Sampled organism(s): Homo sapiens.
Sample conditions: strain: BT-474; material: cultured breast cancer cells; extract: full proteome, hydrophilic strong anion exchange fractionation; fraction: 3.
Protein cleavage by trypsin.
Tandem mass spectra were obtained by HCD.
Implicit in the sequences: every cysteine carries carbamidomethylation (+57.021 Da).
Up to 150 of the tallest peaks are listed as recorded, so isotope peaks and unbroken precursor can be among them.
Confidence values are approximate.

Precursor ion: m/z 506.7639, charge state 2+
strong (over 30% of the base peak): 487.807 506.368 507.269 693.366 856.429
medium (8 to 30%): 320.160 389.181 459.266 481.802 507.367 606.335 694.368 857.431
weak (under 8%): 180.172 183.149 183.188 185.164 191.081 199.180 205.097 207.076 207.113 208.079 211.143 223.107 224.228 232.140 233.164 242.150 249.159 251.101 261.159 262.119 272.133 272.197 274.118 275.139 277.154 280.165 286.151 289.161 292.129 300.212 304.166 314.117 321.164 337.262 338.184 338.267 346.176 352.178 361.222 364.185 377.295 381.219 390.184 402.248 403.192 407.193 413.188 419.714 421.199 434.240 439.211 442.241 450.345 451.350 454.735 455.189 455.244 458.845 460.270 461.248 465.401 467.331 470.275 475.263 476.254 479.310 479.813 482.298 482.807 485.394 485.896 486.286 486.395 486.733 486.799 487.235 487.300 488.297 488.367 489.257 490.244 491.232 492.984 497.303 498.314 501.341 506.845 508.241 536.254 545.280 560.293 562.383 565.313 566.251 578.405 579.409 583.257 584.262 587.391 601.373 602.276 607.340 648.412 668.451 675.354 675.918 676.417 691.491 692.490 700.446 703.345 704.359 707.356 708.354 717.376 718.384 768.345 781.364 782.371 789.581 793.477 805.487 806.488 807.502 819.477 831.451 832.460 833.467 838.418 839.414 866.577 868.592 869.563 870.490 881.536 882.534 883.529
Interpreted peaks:
y8: 856.429
y7: 693.366
y5: 459.266
y6: 606.335
y8 iso1: 857.431
y7 iso1: 694.368
b2: 320.160
b3-18: 389.181
y3: 289.161
y6 iso1: 607.340
y5 iso1: 460.270
y4: 402.248
int. YS: 251.101
y3-17: 272.133
y7-18: 675.354
b2 iso1: 321.164
b3: 407.193
y2: 232.140
int. YS-28: 223.107
int. YSFG: 455.189
int. SFG: 292.129
b3-18 iso1: 390.184
b4-18: 536.254
y7-18^2: 338.184
y5-17: 442.241
int. SFG-18: 274.118
y8-18^2: 419.714
int. FG: 205.097
Best match: [+43.0058]-IYSFGLGGR
ID confidence: firm
Modified residues: carbamylation on the N-terminus; Elemental formula: C46H69N13O13; Matched intensity: 36%; Species: Homo sapiens; Stretches of unproven order: G8-R9